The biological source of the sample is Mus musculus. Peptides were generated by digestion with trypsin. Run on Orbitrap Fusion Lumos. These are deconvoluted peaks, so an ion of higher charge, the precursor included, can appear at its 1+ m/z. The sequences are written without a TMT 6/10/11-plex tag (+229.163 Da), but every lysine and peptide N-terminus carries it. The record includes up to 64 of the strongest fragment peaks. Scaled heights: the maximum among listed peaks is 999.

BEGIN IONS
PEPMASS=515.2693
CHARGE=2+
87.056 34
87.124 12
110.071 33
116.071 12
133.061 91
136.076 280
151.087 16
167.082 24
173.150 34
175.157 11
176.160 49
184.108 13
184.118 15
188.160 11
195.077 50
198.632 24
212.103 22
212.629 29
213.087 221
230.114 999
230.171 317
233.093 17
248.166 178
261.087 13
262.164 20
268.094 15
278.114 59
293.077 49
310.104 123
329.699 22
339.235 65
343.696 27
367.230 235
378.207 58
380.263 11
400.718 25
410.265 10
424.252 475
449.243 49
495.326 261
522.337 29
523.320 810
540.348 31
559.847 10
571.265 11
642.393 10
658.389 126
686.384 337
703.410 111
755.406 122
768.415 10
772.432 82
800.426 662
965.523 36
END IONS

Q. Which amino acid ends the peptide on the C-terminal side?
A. Asparagine, symbol N.

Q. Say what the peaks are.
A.
ion	m/z
y1	133.06
y2	230.11
b1	367.23
b2	424.25
b3	523.32
b4	686.38
b4^2+	343.70
b5	800.43
b5^2+	400.72
b6^2+	449.24
y2-18	212.10
y2-17	213.09
a1	339.24
a3	495.33
a4	658.39
a5	772.43
internal-YN	278.11
immonium N	87.06
immonium H	110.07
immonium Y	136.08
whole tag	230.17

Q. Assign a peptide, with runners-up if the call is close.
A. HGVYNPN
Assignment confidence: 0.98
Competing matches: none found

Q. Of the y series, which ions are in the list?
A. y1 and y2.

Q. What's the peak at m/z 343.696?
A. mz=343.696; ion=b4^2+; description=the first 4 residues (HGVY), charge 2+

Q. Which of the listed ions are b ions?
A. b1, b2, b3, b4, b5 and b6.

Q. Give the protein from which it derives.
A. Malate dehydrogenase, mitochondrial (Mdh2, P08249), residues 158 to 164.